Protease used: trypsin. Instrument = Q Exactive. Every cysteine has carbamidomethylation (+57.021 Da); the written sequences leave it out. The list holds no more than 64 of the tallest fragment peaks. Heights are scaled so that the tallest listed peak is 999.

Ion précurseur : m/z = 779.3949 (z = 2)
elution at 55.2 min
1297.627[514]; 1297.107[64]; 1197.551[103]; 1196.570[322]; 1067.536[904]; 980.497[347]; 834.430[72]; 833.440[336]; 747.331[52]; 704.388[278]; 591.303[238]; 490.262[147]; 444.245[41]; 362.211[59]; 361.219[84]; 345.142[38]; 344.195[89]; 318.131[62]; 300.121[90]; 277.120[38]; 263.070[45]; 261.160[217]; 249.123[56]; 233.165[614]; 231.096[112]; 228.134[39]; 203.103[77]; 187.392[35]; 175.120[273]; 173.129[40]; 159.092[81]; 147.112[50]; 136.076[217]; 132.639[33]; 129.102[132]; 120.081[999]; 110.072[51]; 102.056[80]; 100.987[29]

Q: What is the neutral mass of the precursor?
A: The m/z less the proton mass (1.00728), all multiplied by 2, is 1556.775 Da.

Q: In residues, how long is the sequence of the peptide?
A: Residue count: 13.

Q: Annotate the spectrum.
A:
* 175.120 = y1
* 361.219 = y3
* 490.262 = y4
* 591.303 = y5
* 704.388 = y6
* 833.440 = y7
* 980.497 = y8
* 1067.536 = y9
* 1196.570 = y10
* 1297.627 = y11
* 261.160 = b2
* 362.211 = b3
* 1197.551 = b10
* 344.195 = b3-18
* 233.165 = a2
* 203.103 = int(TE-28)
* 231.096 = int(TE)
* 249.123 = int(FT)
* 277.120 = int(FE)
* 300.121 = int(TES-18)
* 318.131 = int(TES)
* 102.056 = Imm-E
* 120.081 = Imm-F

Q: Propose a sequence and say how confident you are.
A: {"LFTESFELTESVR": 0.99}

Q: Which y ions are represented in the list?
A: y1, y3, y4, y5, y6, y7, y8, y9, y10 and y11.

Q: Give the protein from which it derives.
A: Methyl-accepting chemotaxis protein (TPE_0434, S5ZS85, Treponema pedis), residues 595 to 607.

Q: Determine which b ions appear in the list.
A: b2, b3 and b10.

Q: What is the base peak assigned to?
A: m/z 120.081 is due to Imm-F, that is, the immonium ion of phenylalanine.